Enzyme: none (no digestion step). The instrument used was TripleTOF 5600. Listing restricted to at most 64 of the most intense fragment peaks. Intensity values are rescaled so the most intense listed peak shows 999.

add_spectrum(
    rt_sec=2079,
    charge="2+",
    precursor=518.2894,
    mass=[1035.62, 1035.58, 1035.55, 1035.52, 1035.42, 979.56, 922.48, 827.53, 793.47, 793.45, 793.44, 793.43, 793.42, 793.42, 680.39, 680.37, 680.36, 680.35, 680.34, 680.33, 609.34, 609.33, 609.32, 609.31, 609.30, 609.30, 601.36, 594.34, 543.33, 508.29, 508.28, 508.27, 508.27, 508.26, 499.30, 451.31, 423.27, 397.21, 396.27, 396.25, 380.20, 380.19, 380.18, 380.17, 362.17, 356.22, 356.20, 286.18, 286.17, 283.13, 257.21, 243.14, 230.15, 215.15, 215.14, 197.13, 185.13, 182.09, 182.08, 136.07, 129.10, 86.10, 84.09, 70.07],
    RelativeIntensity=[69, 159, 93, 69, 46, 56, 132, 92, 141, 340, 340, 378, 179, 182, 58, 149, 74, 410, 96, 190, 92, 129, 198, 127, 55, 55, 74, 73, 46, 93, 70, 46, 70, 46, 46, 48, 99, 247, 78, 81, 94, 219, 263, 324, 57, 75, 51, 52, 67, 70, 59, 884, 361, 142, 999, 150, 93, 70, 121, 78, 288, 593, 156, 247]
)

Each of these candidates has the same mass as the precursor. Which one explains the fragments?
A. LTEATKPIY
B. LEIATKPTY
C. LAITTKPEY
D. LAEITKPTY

Option: B; peptide: LEIATKPTY. Series b and y, matched ions: 2 for A, 9 for B, 2 for C and 6 for D.

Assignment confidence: 99%
Peak annotations: 215.14 is a2; 243.14 is b2; 86.10 is imm(L/I); 793.44 is y7; 380.18 is y3; 609.32 is y5; 922.48 is y8; 136.07 is imm(Y); 356.22 is b3; 680.36 is y6; 283.13 is y2; 362.17 is y3-H2O; 508.27 is y4